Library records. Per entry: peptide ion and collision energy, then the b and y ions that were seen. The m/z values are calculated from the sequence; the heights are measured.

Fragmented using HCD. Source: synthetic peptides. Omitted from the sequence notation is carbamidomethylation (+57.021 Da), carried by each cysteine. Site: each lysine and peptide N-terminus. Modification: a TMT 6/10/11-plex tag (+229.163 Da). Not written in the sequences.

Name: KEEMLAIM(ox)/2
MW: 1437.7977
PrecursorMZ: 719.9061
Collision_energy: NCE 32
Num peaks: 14
166.053 16 y1
279.137 9 y2
350.174 2 y3
488.781 21 b4++
545.323 43 b5++
580.841 100 b6++
587.428 3 b1
637.383 31 b7++
716.471 2 b2
845.513 5 b3
976.554 9 b4
1089.638 11 b5
1160.675 16 b6
1273.759 3 b7

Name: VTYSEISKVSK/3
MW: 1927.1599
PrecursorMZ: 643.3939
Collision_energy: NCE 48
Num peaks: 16
329.239 100 b1
376.276 47 y1
430.286 53 b2
463.308 68 y2
503.837 6 y5++
560.379 5 y6++
562.376 40 y3
593.350 23 b3
668.416 4 y8++
680.382 29 b4
683.903 5 b8++
800.472 2 y10++
809.424 45 b5
922.508 13 b6
1006.666 7 y5
1009.540 8 b7

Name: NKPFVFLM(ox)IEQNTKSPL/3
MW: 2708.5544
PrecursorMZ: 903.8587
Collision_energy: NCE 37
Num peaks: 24
132.102 2 y1
229.155 38 y2
316.187 4 y3
344.213 6 b1
351.239 7 b2++
473.300 29 b4++
522.834 66 b5++
596.368 100 b6++
652.910 86 b7++
673.445 18 y4
701.471 14 b2
726.428 43 b8++
774.492 14 y5
782.970 6 b9++
847.491 12 b10++
888.535 19 y6
945.592 10 b4
1016.594 15 y7
1044.661 11 b5
1145.636 16 y8
1191.729 10 b6
1258.720 6 y9
1304.813 8 b7
1405.756 2 y10